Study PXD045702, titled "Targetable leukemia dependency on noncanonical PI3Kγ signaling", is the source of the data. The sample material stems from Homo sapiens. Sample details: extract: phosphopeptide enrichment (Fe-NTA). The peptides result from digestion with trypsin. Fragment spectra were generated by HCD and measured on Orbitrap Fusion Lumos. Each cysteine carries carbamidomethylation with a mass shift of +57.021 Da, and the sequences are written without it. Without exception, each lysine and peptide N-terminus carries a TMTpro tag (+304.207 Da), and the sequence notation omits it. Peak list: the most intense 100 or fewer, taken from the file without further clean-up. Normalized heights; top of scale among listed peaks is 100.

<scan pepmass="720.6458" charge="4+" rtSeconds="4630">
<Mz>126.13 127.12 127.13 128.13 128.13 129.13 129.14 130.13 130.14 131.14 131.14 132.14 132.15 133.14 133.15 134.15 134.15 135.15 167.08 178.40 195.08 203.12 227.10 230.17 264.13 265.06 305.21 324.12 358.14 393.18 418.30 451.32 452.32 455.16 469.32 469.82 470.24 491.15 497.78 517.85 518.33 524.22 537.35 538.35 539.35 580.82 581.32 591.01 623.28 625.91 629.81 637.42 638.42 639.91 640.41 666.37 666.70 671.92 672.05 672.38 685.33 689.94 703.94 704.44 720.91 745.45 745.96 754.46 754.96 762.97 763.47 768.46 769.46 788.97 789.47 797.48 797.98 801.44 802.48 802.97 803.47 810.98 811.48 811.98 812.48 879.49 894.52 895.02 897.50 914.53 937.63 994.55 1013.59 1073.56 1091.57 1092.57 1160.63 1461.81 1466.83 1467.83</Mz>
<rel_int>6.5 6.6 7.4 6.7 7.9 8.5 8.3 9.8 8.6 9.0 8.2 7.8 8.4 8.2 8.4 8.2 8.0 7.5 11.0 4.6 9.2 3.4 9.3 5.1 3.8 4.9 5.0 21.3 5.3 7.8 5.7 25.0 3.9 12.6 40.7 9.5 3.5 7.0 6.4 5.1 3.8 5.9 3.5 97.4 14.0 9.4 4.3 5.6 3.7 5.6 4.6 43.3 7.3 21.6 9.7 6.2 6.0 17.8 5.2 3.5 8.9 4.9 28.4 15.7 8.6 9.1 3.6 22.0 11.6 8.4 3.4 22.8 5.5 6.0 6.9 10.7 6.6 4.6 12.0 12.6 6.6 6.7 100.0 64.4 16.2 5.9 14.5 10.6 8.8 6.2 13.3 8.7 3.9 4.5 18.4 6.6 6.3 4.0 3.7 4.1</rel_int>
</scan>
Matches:
  LSKPPFQTNPS(+79.97)PEMVSK (0.99)
Modified residues: phosphorylation on S11 | Precursor error: +1.9 ppm | Explained intensity: 77% | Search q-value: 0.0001 | Source protein: AT-rich interactive domain-containing protein 4B (ARID4B, Q4LE39) | Position in protein: 665-681 | Neutral mass: 2878.554 Da
Peak identities:
451.32	y1
538.35	y2
637.42	y3
768.46	y4
897.50	y5
994.55	y6
497.78	y6^2
629.81	y8^2
418.30	b1
937.63	b3
469.32	b3^2
517.85	b4^2
639.91	b6^2
703.94	b7^2
754.46	b8^2
811.48	b9^2
879.49	y5-18
1160.63	y8-98
580.82	y8-98^2
745.45	b8-18^2
802.48	b9-18^2
894.52	b11-98^2
227.10	internal PE
265.06	internal PS(+79.97)
358.14	internal PEM
470.24	internal PPFQ
491.15	internal PS(+79.97)PE
685.33	internal PPFQTN
305.21	cleaved tag
126.13	tag reporter
127.12	tag reporter
127.13	tag reporter
128.13	tag reporter
128.13	tag reporter
129.13	tag reporter
129.14	tag reporter
130.13	tag reporter
130.14	tag reporter
131.14	tag reporter
131.14	tag reporter
132.14	tag reporter
132.15	tag reporter
133.14	tag reporter
133.15	tag reporter
134.15	tag reporter
134.15	tag reporter
135.15	tag reporter
452.32	y1 M+1
469.82	b3^2 M+1
539.35	y2 M+1
581.32	y8-98^2 M+1
638.42	y3 M+1
640.41	b6^2 M+1
704.44	b7^2 M+1
745.96	b8-18^2 M+1
754.96	b8^2 M+1
769.46	y4 M+1
802.97	b9-18^2 M+1
803.47	b9-18^2 M+2
811.98	b9^2 M+1
812.48	b9^2 M+2
895.02	b11-98^2 M+1